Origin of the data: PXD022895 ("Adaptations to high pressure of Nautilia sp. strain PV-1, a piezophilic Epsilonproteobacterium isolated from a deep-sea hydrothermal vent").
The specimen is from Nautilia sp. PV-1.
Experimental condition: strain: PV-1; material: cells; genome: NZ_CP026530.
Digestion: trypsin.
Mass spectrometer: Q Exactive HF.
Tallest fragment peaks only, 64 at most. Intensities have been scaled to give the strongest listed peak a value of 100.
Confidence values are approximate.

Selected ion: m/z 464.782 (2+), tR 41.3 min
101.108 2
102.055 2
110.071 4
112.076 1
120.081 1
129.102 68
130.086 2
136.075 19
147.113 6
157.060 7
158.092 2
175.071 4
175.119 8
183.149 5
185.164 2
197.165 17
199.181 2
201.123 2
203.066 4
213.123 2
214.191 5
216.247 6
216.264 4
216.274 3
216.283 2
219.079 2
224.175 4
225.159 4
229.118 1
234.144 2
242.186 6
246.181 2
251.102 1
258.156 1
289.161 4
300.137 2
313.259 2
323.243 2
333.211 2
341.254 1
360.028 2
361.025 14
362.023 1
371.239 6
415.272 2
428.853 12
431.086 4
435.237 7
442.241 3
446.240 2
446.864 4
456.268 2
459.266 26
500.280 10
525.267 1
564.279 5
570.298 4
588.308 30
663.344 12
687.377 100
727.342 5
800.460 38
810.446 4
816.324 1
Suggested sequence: KIVEGLGGR
Match confidence: 99%
Modified residues: none | Chemical formula: C40H73N13O12 | Explained intensity: 48% | Cleavages seen: 6 of 8 | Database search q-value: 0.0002 | Order not fixed by the main ion series: G5-L6
Assigned peaks: 101.108 = a1 | 102.055 = imm. E | 158.092 = y1-NH3 | 175.119 = y1 | 201.123 = int. VE-CO | 214.191 = a2 | 224.175 = b2-H2O | 225.159 = b2-NH3 | 229.118 = int. VE | 242.186 = b2 | 289.161 = y3 | 313.259 = a3 | 323.243 = b3-H2O | 341.254 = b3 | 442.241 = y5-NH3 | 456.268 = p-NH3++ | 459.266 = y5 | 570.298 = y6-H2O | 588.308 = y6 | 687.377 = y7 | 800.460 = y8